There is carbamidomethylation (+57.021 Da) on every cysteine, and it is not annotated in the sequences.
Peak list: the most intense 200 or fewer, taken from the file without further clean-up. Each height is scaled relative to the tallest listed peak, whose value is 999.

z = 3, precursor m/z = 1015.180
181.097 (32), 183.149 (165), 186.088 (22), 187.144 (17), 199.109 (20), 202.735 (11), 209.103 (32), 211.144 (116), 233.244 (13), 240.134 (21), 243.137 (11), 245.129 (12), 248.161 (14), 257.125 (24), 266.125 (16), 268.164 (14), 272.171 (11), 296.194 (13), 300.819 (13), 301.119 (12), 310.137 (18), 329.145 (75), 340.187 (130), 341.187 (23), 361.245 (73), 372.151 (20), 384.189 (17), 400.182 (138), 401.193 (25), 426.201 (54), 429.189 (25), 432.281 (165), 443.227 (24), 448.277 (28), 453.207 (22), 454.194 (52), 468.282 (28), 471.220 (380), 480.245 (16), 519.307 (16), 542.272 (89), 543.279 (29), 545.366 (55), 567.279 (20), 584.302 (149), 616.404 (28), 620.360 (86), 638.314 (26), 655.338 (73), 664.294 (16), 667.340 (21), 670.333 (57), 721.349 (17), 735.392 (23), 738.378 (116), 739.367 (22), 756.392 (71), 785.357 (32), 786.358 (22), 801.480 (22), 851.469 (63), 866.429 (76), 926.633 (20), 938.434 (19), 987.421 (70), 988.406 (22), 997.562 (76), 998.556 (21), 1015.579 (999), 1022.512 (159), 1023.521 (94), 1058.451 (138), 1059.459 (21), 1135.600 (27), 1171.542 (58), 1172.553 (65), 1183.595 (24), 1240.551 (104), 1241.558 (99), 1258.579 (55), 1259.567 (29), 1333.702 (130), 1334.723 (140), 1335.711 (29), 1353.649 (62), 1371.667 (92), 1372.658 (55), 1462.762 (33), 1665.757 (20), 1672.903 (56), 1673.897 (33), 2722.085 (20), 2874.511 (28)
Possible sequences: {"AHGYIQDSDALSLPIEPTIGVMDTASLTK": "99%"}
Molecular formula: C133H215N33O46S
Intensity explained: 36%
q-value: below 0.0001
Observed mass: 3042.518 Da
Identified fragments:
  209.103 b2
  248.161 y2
  266.125 b3
  340.187 int(PIE)
  341.187 int(PIE) M+1
  361.245 y3
  401.193 a4
  429.189 b4
  448.277 y4
  468.282 int(PTIGV)
  519.307 y5
  542.272 b5
  543.279 b5 M+1
  620.360 y6
  670.333 b6
  735.392 y7
  785.357 b7
  786.358 b7 M+1
  866.429 y8
  987.421 b9
  1022.512 y10
  1023.521 y10 M+1
  1058.451 b10
  1059.459 b10 M+1
  1135.600 y11
  1171.542 b11
  1172.553 b11 M+1
  1240.551 b12-H2O
  1241.558 b12-H2O M+1
  1258.579 b12
  1333.702 y13
  1353.649 b13-H2O
  1371.667 b13
  1462.762 y14
  1672.903 y16
  1673.897 y16 M+1

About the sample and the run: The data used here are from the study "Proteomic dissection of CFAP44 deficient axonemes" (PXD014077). The sample was sourced from Leishmania mexicana MHOM/GT/2001/U1103. Conditions of this sample: strain: MHOM/GT/2001/U1103 Cas9 T7; material: flagellar skeletons (axonemes) of promastigotes; genotype: parental (Cas9 T7); extract: detergent- and salt-insoluble flagellar skeleton fraction. Proteins were subjected to digestion with trypsin. How were the spectra acquired? On Q Exactive, using HCD.